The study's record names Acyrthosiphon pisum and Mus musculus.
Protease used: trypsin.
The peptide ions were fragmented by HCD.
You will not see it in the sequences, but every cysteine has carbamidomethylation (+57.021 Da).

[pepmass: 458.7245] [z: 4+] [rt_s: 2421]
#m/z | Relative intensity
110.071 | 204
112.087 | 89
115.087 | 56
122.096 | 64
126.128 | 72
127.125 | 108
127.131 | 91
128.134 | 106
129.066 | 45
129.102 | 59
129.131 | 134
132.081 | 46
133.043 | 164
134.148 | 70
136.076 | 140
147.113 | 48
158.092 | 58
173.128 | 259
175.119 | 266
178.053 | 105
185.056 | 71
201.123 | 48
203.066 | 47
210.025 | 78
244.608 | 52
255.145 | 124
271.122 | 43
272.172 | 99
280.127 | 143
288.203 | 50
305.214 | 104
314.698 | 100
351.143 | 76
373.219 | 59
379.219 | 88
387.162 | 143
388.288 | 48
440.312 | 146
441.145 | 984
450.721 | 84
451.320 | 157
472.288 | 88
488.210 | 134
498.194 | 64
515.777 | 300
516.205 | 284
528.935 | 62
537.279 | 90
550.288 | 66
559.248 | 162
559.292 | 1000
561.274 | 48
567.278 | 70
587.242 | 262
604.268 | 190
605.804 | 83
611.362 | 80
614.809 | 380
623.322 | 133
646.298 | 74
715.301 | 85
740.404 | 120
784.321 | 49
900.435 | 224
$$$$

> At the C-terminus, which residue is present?
Arginine, i.e. R.

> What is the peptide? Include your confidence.
DDREAQSICERVTPR, 99%

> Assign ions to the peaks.
- y9(2+), 559.29
- y10-NH3(2+), 614.81
- y8(2+), 515.78
- b4, 516.21
- y1, 175.12
- b5, 587.24
- internal SI-CO, 173.13
- y7-NH3, 900.44
- imm(C(cam)), 133.04
- a5, 559.25
- b3, 387.16
- a4, 488.21
- y10(2+), 623.32
- y2-NH3, 255.15
- y6-NH3, 740.40
- y5(2+), 314.70
- y2, 272.17
- imm(R-NH3), 112.09
- y6(2+), 379.22
- y4, 472.29
- b6, 715.30
- y7-NH3(2+), 450.72
- y5-NH3, 611.36
- y9-H2O(2+), 550.29
- b4-H2O, 498.19
- y3, 373.22
- y1-NH3, 158.09
- b7-H2O, 784.32
- internal SI, 201.12
- a2, 203.07

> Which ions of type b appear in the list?
b3, b4, b5 and b6.